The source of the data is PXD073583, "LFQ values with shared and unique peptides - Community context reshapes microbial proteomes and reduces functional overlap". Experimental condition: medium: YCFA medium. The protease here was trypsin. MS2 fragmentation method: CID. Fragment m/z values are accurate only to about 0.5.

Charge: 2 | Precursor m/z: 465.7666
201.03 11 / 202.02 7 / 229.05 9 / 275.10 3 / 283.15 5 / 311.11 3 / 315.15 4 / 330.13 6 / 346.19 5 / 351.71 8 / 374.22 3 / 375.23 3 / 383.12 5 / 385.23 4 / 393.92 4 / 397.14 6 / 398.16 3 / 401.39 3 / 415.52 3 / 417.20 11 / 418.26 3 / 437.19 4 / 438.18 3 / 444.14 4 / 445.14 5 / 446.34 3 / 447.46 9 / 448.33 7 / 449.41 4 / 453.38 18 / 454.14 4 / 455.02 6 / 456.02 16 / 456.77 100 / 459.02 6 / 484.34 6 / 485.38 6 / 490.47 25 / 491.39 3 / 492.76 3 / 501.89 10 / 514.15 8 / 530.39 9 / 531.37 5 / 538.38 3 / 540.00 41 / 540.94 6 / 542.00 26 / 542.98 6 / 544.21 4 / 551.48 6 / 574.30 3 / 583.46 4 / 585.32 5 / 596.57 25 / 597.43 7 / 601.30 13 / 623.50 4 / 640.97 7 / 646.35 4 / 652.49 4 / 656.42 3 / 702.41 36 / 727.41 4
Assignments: 275.10 (y3) | 346.19 (y4) | 417.20 (y5) | 530.39 (y6) | 601.30 (y7) | 702.41 (y8) | 229.05 (b2) | 330.13 (b3) | 514.15 (b5) | 585.32 (b6) | 656.42 (b7) | 727.41 (b8) | 383.12 (b4-18) | 201.03 (a2) | 456.77 (p-18^2) | 418.26 (y5 isotope)
Candidate: DLTALAAAGK 99%
Modified residues: none
Theoretical neutral mass: 929.5182 Da
Precursor mass error: +0.5 ppm
Share of listed intensity explained: 40%
Backbone bonds with an ion: 7 of 9
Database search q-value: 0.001
Organism: Butyrivibrio fibrisolvens
Observed mass: 929.519 Da
Stretches of unproven order: D1-L2, G9-K10